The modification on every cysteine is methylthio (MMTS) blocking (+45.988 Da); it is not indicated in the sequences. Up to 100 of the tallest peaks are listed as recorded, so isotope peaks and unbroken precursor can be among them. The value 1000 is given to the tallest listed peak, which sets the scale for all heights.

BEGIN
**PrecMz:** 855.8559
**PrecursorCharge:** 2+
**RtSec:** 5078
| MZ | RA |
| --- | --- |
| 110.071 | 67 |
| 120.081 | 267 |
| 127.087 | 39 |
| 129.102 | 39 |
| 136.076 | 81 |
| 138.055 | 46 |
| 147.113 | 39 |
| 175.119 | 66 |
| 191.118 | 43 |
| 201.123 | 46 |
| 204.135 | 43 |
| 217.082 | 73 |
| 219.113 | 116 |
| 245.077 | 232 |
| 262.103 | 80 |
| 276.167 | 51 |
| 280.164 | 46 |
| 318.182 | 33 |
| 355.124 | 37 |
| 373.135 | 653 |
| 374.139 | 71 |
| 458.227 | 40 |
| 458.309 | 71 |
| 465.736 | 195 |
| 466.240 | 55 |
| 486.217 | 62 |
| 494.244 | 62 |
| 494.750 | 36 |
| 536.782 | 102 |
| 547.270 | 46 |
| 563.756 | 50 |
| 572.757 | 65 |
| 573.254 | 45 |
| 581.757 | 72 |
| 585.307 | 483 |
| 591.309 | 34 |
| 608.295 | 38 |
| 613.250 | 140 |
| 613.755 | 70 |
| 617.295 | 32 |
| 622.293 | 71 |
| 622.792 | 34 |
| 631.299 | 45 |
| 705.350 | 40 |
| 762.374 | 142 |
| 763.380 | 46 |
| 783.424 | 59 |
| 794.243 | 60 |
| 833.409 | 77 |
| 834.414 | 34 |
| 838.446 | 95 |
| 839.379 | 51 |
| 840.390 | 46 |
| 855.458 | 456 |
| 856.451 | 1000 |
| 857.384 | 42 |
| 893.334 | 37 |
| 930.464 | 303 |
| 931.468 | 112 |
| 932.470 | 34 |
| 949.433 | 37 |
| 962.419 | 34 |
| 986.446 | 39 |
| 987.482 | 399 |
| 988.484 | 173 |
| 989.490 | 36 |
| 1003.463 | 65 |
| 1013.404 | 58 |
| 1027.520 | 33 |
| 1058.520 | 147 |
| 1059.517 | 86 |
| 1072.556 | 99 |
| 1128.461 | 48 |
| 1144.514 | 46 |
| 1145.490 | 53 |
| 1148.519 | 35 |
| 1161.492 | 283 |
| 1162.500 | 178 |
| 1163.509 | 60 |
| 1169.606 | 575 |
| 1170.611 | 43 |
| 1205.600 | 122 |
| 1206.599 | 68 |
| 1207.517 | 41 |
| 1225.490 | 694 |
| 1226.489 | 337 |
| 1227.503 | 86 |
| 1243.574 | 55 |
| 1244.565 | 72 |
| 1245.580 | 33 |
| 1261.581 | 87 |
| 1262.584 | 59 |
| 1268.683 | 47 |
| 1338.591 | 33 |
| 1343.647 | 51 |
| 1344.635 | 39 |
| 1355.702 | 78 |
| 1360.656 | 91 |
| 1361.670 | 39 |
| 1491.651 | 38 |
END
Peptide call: DEQIPDGM(+15.99)CIDVEGK - 0.99
Molecular formula: C68H111N17O28S3; Calculated mass: 1709.6947 Da; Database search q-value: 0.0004; Taxon: Rattus norvegicus; Precursor neutral mass: 1709.697 Da
Assigned peaks: 1225.490: y11, 373.135: b3, 1226.489: y11 13C, 1161.492: y11-64, 245.077: b2, 1162.500: y11-64 13C, 613.250: y11^2, 217.082: a2, 374.139: b3 13C, 613.755: y11^2 13C, 486.217: b4, 1163.509: y11-64 13C2, 1013.404: y9, 547.270: y5, 204.135: y2, 458.227: a4, 147.113: y1, 129.102: y1-18, 355.124: b3-18, 1338.591: y12

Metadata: Material from Rattus norvegicus was analysed. Sample conditions: strain: BXH6 recombinant inbred; material: liver; genotype: wild type. Proteins were cut into peptides with trypsin. Instrument and fragmentation method: Orbitrap Exploris 480, HCD.